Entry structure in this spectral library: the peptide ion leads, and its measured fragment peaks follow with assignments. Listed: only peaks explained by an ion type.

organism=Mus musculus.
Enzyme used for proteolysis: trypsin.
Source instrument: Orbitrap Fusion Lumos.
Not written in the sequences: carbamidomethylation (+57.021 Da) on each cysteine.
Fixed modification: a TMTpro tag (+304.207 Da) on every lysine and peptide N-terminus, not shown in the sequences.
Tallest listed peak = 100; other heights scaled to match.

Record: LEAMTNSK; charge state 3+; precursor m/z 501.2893
BEGIN PEAKS
216.097 [4] = int TN
305.214 [29] = intact tag
390.303 [10] = a1
418.298 [28] = b1
451.319 [84] = y1
519.343 [11] = a2
538.351 [35] = y2
547.340 [84] = b2
590.382 [14] = a3
618.377 [100] = b3
635.367 [15] = y3-17
652.396 [41] = y3
721.422 [6] = a4
736.415 [9] = y4-17
749.417 [24] = b4
753.441 [5] = y4
832.456 [6] = b5-18
END PEAKS
Reliability: almost certain, 99%

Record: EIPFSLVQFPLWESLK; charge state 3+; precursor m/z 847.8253
BEGIN PEAKS
120.080 [34] = immonium F
159.091 [19] = immonium W
183.149 [16] = int IP-28
211.143 [14] = int IP
228.134 [10] = int VQ
305.214 [16] = intact tag
434.256 [45] = b1
451.319 [80] = y1
519.344 [8] = a2
547.340 [100] = b2
564.403 [26] = y2
644.392 [20] = b3
651.434 [37] = y3
762.465 [11] = y4-18
780.478 [19] = y4
791.460 [21] = b4
860.481 [79] = b5-18
878.491 [52] = b5
949.532 [12] = y13(2+)
966.555 [18] = y5
973.565 [24] = b6-18
991.576 [37] = b6
1090.644 [28] = b7
1176.691 [20] = y7
1218.702 [12] = b8
END PEAKS
Reliability: almost certain, 99%